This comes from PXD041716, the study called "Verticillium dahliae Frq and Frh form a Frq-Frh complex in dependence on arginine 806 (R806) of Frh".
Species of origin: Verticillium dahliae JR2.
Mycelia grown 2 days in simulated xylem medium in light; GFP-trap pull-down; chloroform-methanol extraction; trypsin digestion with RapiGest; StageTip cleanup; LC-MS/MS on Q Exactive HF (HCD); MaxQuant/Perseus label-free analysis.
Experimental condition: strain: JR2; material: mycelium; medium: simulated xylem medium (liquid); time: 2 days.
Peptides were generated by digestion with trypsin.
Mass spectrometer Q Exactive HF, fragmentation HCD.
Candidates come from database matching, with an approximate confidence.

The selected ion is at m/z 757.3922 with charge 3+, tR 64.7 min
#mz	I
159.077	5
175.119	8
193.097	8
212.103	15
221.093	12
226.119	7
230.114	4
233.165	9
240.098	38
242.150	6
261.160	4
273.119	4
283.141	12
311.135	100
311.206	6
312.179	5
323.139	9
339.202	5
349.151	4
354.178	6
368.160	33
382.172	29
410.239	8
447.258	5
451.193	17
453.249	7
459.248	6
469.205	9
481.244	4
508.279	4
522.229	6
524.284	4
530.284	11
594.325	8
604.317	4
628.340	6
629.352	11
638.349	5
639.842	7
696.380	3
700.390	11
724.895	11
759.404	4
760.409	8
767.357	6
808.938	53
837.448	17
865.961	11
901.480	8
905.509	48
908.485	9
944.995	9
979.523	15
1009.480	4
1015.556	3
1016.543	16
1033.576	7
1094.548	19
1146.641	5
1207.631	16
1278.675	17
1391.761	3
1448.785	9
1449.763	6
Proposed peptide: [-17.0265]-QQAASANPAGLALDAAHAVAFHR (90%)
Molecular formula: C99H152N32O30 | Matched intensity: 71% | Protein match: Cytochrome b-c1 complex subunit 2, mitochondrial (BJF96_g4910, A0A2J8D2Q4) | Residues: 161-183 | Protein's organism: Verticillium dahliae
Fragment matches: 311.135 -> b3+ | 808.938 -> y16++ | 240.098 -> b2+ | 382.172 -> b4+ | 1094.548 -> y10+ | 837.448 -> y7+ | 1278.675 -> y12+ | 451.193 -> b5-H2O+ | 1207.631 -> y11+ | 212.103 -> a2+ | 979.523 -> y9+ | 283.141 -> a3+ | 724.895 -> y14++ | 865.961 -> y17++ | 530.284 -> y4+ | 700.390 -> y6+ | 629.352 -> y5+ | 908.485 -> y8+ | 469.205 -> b5+ | 1448.785 -> y14+ | 944.995 -> y19++ | 175.119 -> y1+ | 901.480 -> y18++ | 760.409 -> y15++ | 410.239 -> internal PAGLA | 639.842 -> y12++ | 226.119 -> internal PAG | 459.248 -> y3+ | 522.229 -> b6-H2O+ | 242.150 -> internal AGL | 354.178 -> a4+ | 159.077 -> internal AS | 312.179 -> y2+ | 339.202 -> internal PAGL | 230.114 -> internal AAS | 273.119 -> internal SAN | 604.317 -> y11++ | 1391.761 -> y13+ | 696.380 -> y13++
Further peaks fit a co-eluting peptide: GYFIQPTIFSNVK (2+), giving 221.093 -> b2+ | 368.160 -> b3+ | 447.258 -> y4+ | 481.244 -> b4+ | 594.325 -> y5+ | 905.509 -> y8+ | 1033.576 -> y9+